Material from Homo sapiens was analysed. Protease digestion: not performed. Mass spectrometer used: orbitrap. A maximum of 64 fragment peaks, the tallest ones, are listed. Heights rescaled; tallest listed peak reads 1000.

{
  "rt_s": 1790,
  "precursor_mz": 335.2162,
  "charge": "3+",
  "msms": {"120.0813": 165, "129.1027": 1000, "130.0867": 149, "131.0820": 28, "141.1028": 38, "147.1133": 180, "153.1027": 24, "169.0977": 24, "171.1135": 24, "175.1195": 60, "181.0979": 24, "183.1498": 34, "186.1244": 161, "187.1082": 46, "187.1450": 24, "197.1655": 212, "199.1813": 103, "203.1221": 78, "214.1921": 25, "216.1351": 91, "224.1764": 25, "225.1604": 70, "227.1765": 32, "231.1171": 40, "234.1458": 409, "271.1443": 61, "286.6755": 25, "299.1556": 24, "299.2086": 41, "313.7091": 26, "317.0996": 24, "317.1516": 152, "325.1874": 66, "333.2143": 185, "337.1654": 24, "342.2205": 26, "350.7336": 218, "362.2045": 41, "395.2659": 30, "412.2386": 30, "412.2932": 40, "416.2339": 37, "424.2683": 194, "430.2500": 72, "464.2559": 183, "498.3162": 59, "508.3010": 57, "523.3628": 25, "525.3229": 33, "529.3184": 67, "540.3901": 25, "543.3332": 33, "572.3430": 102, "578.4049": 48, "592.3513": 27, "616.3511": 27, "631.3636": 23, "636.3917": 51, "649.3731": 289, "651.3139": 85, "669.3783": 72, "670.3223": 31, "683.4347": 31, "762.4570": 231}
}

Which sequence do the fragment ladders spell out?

A neutral mass of 1002.627 Da follows from the precursor at m/z 335.2162 with charge 3+.

From a start of water plus a proton (19.018), the y ions read from the C-terminal end:
y1 147.1133: +128.0955 = K
y2 234.1458: +87.0325 = S
y3 333.2143: +99.0685 = V
y4 464.2559: +131.0416 = M
y5 592.3513: +128.0954 = K
y6 649.3731: +57.0218 = G
y7 762.4570: +113.0839 = L/I
What is left from the last y ion to MH+: 241.18 = a mass that would fit K + L/I

In the b series, reading runs from the N-terminus and begins at a proton (1.007):
b ion 412.2932: +411.2859 = a gap that this step does not resolve
b ion 540.3901: +128.0969 = K

Result: [gap 241.18]LGKMVSK, incomplete where a mass is shown. L = Leu or Ile.

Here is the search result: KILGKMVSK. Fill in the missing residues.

241.18: KI, 241.179 by calculation
Peptide mass: 1002.626 Da (calculated).

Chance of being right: 0.99
Peak labels:
y1 +K	147.1133
y2 +S	234.1458
y3 +V	333.2143
y4 +M	464.2559
y5 +K	592.3513
y6 +G	649.3731
y6++	325.1874
y7 +L	762.4570
b4	412.2932
b5 +K	540.3901
y1-H2O	129.1027
y1-NH3	130.0867
y2-H2O	216.1351
y6-H2O	631.3636
b2-H2O	224.1764
b2-NH3	225.1604
b4-NH3	395.2659
b5-NH3	523.3628
a2	214.1921
internal-LGK	299.2086
internal-GKMV	416.2339
internal-LGKM	430.2500